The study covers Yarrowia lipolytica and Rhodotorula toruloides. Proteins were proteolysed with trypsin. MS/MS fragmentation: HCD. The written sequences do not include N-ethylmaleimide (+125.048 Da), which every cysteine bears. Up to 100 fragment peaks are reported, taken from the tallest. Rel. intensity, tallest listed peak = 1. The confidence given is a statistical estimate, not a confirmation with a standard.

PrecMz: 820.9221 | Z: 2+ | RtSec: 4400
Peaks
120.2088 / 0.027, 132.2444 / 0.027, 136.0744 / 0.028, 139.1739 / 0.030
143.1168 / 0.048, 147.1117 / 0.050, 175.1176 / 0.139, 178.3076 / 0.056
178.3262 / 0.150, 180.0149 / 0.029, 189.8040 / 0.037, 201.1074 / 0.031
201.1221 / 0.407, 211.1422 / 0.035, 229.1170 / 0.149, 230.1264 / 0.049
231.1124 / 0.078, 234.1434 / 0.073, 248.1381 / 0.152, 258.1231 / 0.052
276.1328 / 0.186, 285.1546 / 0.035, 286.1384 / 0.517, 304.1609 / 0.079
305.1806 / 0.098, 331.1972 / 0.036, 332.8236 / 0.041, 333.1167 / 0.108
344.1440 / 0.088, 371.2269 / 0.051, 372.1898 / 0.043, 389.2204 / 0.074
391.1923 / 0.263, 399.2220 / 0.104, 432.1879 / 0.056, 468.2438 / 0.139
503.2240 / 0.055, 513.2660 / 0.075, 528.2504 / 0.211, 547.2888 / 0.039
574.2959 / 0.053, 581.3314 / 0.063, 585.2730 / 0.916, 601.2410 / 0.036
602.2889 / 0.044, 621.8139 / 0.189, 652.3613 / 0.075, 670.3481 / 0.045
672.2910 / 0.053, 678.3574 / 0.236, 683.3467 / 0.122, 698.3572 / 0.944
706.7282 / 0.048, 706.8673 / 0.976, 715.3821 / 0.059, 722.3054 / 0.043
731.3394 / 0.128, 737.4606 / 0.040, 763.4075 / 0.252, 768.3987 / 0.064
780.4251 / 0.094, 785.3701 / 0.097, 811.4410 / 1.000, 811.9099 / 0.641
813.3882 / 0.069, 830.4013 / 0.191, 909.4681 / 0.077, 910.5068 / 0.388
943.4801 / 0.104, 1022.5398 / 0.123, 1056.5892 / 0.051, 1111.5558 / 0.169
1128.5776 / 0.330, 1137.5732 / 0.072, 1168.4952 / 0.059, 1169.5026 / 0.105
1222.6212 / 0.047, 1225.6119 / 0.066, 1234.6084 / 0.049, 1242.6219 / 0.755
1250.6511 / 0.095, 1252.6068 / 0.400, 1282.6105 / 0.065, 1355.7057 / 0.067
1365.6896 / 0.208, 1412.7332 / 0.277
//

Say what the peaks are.
y1 (175.1176); a2 (201.1221); b2 (229.1170); internal-GLN (285.1546); b3 (286.1384); y2 (304.1609); internal-NW(diox) (333.1167); a4 (371.2269); y3 (391.1923); b4 (399.2220); internal-NW(diox)V (432.1879); internal-GLNW(diox) (503.2240); b5 (513.2660); y4 (528.2504); y5 (585.2730); y10++ (621.8139); y11++ (678.3574); y6 (698.3572); y12++ (706.8673); b6 (731.3394); y13++ (763.4075); y7 (811.4410); p-H2O++ (811.9099); b7 (830.4013); y8 (910.5068); b8 (943.4801); y9-NH3 (1111.5558); y9 (1128.5776); y10 (1242.6219); b11 (1250.6511); y11 (1355.7057); y12 (1412.7332)

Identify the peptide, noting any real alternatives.
DIGLNW(diox)VILGHSER
Reliability: 90%
Other candidates: none close

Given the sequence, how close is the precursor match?
From the calculated m/z, 820.9232, an error of -1.3 ppm follows.

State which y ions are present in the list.
y1, y2, y3, y4, y5, y6, y7, y8, y9, y10, y11, y12 and y13.

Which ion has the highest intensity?
The peak at m/z 811.4410 comes from y7, that is, the last 7 residues (ILGHSER), charge 1+.